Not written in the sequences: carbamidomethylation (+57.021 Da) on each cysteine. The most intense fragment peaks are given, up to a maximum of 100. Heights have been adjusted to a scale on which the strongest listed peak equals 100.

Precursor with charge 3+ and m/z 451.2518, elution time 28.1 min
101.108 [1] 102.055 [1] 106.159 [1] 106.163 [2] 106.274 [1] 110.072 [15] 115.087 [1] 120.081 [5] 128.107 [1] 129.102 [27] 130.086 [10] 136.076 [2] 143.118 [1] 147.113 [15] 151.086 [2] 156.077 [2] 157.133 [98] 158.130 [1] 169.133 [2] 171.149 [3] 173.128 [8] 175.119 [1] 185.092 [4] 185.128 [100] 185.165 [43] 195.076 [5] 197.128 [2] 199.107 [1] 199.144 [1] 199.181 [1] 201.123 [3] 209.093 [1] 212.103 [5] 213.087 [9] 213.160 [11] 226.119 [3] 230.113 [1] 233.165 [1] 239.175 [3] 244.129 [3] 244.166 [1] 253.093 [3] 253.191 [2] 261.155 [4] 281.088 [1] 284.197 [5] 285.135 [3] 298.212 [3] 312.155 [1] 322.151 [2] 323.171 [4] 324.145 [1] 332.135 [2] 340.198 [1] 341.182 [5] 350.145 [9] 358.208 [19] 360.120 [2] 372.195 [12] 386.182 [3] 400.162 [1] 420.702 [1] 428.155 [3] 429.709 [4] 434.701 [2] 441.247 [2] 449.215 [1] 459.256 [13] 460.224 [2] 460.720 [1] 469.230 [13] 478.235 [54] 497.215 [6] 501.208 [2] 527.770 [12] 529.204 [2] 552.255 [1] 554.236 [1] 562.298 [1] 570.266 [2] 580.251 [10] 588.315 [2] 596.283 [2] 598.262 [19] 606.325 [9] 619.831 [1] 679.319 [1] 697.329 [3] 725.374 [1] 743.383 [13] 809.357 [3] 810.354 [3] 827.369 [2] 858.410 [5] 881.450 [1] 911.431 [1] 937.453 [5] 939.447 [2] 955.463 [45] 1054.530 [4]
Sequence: IAIVPDHFTPNK, probability 0.50; IALVPDHFTPNK, probability 0.50
Fragment annotation (top candidate): immonium K = 101.11; immonium H = 110.07; immonium F = 120.08; y1-H2O = 129.10; y1-NH3 = 130.09; y1 = 147.11; a2 = 157.13; int VP-CO = 169.13; int PD-CO = 185.09; b2 = 185.13; int IV-CO = 185.17; int VP = 197.13; int TP = 199.11; int PN = 212.10; int PD = 213.09; int IV = 213.16; y2-NH3 = 244.13; int DH = 253.09; y2 = 261.16; int AIV = 284.20; int HF = 285.14; b3 = 298.21; int VPD = 312.16; y3-H2O = 340.20; y3-NH3 = 341.18; int PDH = 350.15; y3 = 358.21; y6^2 = 372.20; int HFT = 386.18; int DHF = 400.16; y7-H2O^2 = 420.70; y7^2 = 429.71; y4-H2O = 441.25; int VPDH = 449.22; y4 = 459.26; y8-H2O^2 = 469.23; y8^2 = 478.24; int PDHF = 497.22; int DHFT = 501.21; y9^2 = 527.77; y5-H2O = 588.32; int PDHFT = 598.26; y5 = 606.33; y11^2 = 619.83; y6-H2O = 725.37; y6 = 743.38; y7 = 858.41; y8-H2O = 937.45; y8 = 955.46; y9 = 1054.53

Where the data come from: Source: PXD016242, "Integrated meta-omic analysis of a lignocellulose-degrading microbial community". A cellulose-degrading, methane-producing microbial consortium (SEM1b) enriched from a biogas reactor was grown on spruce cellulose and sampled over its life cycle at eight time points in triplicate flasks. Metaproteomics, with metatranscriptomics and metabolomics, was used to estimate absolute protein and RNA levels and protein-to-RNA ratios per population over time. Experimental condition: organism: SEM1b microbial consortium (Ruminiclostridium thermocellum, Coprothermobacter proteolyticus, Methanothermobacter thermautotrophicus and others); material: cells from culture; medium: spruce cellulose medium; time: 23 h. Digestion protease: trypsin. The peptide ions were fragmented by HCD; the mass spectrometer was Q Exactive.